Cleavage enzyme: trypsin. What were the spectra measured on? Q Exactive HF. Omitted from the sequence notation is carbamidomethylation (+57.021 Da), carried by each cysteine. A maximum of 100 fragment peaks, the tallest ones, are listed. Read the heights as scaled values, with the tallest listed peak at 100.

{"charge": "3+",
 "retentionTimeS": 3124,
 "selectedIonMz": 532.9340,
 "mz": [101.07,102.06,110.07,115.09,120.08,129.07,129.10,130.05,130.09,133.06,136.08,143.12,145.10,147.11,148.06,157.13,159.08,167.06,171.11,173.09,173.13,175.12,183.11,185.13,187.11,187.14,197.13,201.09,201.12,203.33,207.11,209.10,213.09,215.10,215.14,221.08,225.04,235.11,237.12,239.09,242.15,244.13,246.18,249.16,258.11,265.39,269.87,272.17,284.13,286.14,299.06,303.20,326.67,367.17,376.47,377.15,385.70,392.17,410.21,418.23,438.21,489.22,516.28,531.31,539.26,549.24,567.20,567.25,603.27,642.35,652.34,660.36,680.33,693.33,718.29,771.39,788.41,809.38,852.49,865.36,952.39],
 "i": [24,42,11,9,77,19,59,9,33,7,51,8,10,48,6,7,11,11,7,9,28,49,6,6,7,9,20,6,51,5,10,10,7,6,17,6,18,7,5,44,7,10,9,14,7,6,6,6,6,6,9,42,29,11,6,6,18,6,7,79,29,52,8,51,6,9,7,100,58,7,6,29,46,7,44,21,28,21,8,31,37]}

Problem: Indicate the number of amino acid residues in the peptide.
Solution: Its length is 15 residues.

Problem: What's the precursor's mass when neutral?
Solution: Take the m/z, subtract 1.00728, multiply what remains by 3, and you get 1595.780 Da.

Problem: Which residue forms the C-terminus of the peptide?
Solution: Lysine (K)

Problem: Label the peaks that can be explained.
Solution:
m/z 147.11: y1
m/z 246.18: y2
m/z 303.20: y3
m/z 418.23: y4
m/z 531.31: y5
m/z 660.36: y6
m/z 788.41: y7
m/z 159.08: b2
m/z 367.17: b4
m/z 438.21: b5
m/z 567.25: b6
m/z 284.13: b6(2+)
m/z 680.33: b7
m/z 809.38: b8
m/z 129.10: y1-18
m/z 130.09: y1-17
m/z 642.35: y6-18
m/z 771.39: y7-17
m/z 385.70: y7-18(2+)
m/z 549.24: b6-18
m/z 410.21: a5
m/z 539.26: a6
m/z 652.34: a7
m/z 286.14: int LN(+0.98)G
m/z 101.07: Imm-Q
m/z 102.06: Imm-E
m/z 110.07: Imm-H

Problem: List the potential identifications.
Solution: ASAHAEIEQELN(+0.98)GVK, very strong

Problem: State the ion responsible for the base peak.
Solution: m/z 567.25, ion b6, the first 6 residues (ASAHAE), charge 1+.